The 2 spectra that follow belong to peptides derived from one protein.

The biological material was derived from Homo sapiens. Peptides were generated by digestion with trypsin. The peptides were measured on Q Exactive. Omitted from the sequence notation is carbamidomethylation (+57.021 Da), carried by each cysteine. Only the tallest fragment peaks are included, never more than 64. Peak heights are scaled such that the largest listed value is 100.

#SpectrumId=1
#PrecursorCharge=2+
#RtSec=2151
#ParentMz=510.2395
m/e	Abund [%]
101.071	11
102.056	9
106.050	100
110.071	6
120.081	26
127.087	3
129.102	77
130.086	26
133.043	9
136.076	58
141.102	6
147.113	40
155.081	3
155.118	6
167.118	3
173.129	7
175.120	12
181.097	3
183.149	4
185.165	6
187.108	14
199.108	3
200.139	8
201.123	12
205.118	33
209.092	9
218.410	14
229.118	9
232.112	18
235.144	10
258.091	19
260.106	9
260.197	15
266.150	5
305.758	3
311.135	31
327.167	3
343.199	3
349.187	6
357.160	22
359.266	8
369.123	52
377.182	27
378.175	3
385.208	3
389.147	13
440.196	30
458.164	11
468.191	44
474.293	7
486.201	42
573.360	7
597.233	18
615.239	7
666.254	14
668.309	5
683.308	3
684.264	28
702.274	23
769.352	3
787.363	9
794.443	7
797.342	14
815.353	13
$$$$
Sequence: EPCVESLVS [high, 99%]
Marked peaks: a1 102.056, y1 106.050, imm C(cam) 133.043, y2-H2O 187.108, a2 199.108, y2 205.118, b2-H2O 209.092, PCV internal 357.160, b3-H2O 369.123, CVE internal 389.147, b4-H2O 468.191, b4 486.201, b5-H2O 597.233, b5 615.239, b6-H2O 684.264, b6 702.274, a7 787.363, b7-H2O 797.342, b7 815.353

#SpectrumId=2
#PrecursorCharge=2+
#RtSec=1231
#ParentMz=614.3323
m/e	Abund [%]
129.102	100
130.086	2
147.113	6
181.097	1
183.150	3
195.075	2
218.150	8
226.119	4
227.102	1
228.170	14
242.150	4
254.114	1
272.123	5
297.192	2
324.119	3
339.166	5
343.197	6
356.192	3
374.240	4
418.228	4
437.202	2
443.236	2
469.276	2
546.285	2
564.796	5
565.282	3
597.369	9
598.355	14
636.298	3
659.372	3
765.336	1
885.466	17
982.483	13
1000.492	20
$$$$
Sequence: VKS(fo)PELQAEAK [fairly high, 90%]
Marked peaks: y1-H2O 129.102, y1-NH3 130.086, y1 147.113, y2 218.150, b2 228.170, AEA-H2O internal 254.114, AEA internal 272.123, b3 343.197, y4 418.228, y8++ 443.236, y5 546.285, y10++ 564.796, y6 659.372, y8 885.466, y9-H2O 982.483, y9 1000.492

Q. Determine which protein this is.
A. Apolipoprotein A-II (APOA2, P02652).

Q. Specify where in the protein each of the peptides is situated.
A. EPCVESLVS (27-35), VKSPELQAEAK (52-62).

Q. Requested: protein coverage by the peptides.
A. 20% of the sequence (20 out of 100 residues).